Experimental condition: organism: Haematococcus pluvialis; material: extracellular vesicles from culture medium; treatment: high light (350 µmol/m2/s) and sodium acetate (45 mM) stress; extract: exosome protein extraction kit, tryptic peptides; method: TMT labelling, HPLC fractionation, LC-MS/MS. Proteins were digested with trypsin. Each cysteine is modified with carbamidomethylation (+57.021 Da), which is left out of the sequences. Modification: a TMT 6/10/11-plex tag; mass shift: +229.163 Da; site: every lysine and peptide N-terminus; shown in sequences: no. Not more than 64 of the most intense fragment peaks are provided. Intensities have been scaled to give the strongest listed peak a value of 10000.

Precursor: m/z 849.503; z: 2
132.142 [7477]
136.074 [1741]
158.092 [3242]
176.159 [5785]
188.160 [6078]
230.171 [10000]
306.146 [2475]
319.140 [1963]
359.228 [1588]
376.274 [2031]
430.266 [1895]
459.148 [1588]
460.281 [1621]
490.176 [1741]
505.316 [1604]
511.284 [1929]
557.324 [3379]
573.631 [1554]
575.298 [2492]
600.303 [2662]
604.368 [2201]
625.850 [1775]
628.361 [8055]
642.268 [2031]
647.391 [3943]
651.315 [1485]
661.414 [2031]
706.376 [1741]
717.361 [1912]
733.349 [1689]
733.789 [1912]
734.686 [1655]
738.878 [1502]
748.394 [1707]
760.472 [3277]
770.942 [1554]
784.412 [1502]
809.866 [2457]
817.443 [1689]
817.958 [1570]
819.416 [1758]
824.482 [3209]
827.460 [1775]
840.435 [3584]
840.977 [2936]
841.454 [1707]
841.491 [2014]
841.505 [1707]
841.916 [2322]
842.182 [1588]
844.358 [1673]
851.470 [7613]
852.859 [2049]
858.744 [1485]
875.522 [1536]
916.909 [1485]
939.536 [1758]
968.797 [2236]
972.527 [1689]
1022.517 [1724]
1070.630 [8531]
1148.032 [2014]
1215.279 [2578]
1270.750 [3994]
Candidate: QAGAAPVNIAAEK
Posterior probability: 99%
PTMs: only the fixed ones | Explained intensity: 27% | Bonds covered: 7 of 12 | Precursor neutral mass: 1696.991 Da | Order taken from the database: Q1-A4, P6-V7
Peak annotations: y_1 (376.27), y_2 (505.32), y_4 (647.39), y_5 (760.47), y_8 (1070.63), b_4 (557.32), b_5 (628.36), b_7 (824.48), prec-NH3++ (840.98), tag ion (230.17)